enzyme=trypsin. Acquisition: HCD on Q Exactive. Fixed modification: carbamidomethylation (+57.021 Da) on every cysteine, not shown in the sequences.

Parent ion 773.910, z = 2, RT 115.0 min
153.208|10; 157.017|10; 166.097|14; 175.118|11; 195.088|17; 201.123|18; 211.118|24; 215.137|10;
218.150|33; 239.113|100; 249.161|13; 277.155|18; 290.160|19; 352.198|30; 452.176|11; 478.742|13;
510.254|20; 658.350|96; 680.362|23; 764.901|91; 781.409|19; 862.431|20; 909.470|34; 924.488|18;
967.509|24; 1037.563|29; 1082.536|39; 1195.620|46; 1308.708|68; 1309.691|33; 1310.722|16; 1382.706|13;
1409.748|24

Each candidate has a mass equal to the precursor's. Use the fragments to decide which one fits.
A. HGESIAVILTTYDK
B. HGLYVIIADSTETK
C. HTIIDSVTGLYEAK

C, that is, HTIIDSVTGLYEAK.

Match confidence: almost certain
Fragment assignments: 201.123 = y2-NH3, 211.118 = a2, 215.137 = int(TI), 218.150 = y2, 239.113 = b2, 249.161 = int(LY-CO), 277.155 = int(LY), 352.198 = b3, 510.254 = y4, 680.362 = y6, 764.901 = precursor-H2O(2+), 781.409 = y7, 967.509 = y9, 1037.563 = b10, 1082.536 = y10, 1195.620 = y11, 1308.708 = y12, 1382.706 = b13-H2O, 1409.748 = y13